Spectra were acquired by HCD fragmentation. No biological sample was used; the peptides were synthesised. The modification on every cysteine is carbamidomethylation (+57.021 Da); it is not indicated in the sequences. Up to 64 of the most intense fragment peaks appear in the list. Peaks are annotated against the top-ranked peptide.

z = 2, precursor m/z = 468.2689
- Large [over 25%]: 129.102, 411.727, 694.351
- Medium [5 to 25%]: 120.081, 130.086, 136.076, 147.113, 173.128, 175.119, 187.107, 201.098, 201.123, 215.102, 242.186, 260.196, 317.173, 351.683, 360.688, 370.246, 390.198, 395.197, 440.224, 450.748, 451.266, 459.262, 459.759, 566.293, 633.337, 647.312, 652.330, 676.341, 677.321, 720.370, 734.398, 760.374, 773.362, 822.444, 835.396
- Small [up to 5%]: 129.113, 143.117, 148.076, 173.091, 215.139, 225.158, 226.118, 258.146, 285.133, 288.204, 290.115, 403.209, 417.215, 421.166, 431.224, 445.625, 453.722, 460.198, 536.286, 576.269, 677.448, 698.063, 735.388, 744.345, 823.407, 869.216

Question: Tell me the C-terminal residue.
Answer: Arginine, symbol R.

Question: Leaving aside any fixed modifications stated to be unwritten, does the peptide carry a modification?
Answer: The answer is no.

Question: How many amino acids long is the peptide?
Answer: 7 residues.

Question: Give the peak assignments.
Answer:
694.351,y5
411.727,y6^2
175.119,y1
459.759,p-17^2
566.293,y4
242.186,b2
136.076,Imm-Y
459.262,p-18^2
451.266,y3
677.321,y5-17
676.341,y5-18
370.246,b3
822.444,y6
403.209,y6-17^2
129.113,Imm-R
288.204,y2
225.158,b2-17

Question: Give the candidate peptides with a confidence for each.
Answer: LKQDYLR
Confidence: 0.99

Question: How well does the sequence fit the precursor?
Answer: Error in ppm: -0.4 (calculated m/z 468.2691).